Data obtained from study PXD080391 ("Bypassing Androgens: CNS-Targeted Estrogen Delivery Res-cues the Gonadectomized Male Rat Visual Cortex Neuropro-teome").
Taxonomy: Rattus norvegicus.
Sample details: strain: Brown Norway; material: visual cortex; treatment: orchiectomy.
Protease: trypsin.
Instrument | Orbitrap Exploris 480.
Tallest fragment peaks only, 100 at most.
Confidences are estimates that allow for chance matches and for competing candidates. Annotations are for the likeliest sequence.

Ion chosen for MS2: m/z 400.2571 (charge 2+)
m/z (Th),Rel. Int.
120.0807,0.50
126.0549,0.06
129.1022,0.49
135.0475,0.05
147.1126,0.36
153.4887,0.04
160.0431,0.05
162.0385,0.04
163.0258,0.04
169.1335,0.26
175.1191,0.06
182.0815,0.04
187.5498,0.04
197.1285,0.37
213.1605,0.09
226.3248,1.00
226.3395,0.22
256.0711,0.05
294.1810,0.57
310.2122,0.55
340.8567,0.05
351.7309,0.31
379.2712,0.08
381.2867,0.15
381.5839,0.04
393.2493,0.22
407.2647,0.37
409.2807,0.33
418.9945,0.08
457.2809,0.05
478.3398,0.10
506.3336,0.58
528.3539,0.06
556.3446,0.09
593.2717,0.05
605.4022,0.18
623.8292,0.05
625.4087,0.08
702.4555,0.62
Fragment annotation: 147.1126 -> y1 +K | 393.2493 -> y3 +VF | 605.4022 -> y5 +VL | 702.4555 -> y6 +P | 351.7309 -> y6^2 | 294.1810 -> b3 +PPV | 407.2647 -> b4 +L | 506.3336 -> b5 +V | 129.1022 -> y1-H2O | 379.2712 -> a4 | 478.3398 -> a5 | 169.1335 -> PV-CO internal | 197.1285 -> PV internal | 213.1605 -> VL internal | 310.2122 -> PVL internal | 409.2807 -> PVLV internal | 120.0807 -> immonium F
Putative peptide: PPVLVFK
Certainty: 0.99
Other contenders: n/a
Mods: none | Theoretical neutral mass: 798.5004 Da | Bond coverage: 6 of 6 | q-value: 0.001 | From protein: Aspartate aminotransferase, cytoplasmic (Got1, P13221) | Species: Rattus norvegicus | Specificity: one end was not made by the enzyme | Order not fixed by the main ion series: none